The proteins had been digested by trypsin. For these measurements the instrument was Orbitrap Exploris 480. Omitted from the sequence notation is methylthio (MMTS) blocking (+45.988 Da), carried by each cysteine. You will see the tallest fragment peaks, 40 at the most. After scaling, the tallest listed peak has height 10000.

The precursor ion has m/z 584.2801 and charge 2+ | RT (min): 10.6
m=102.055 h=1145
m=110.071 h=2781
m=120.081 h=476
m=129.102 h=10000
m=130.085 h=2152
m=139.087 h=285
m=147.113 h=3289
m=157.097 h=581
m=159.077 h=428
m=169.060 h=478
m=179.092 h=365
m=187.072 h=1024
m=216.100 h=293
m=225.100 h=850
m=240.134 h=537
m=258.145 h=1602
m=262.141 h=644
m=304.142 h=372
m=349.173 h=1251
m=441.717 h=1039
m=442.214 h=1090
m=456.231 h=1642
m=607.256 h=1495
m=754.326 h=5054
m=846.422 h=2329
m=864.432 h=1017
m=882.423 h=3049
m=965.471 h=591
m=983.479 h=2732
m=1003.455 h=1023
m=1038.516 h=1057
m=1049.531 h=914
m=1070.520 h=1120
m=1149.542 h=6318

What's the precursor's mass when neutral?
1166.546 Da, where the mass equals 2 times (m/z − 1.00728).

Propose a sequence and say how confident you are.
{"EGVKFEESDK": "99%"}

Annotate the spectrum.
a1 (102.055) | immonium F (120.081) | y1-H2O (129.102) | y1-NH3 (130.085) | y1 (147.113) | int GV (157.097) | a2 (159.077) | b2-H2O (169.060) | b2 (187.072) | a3 (258.145) | y2 (262.141) | y3 (349.173) | y7^2 (441.717) | y7^2 13C (442.214) | y5 (607.256) | y6 (754.326) | y7 (882.423) | y9 (1038.516)

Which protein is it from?
Endoplasmin (EOD39_4574, A0A444UI11, Acipenser ruthenus), residues 536 to 545; it is shared, with other genes numbering 1.

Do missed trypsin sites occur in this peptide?
1 missed, following K4.

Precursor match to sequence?
Compared with the calculated m/z (584.2800), the error amounts to +0.1 ppm.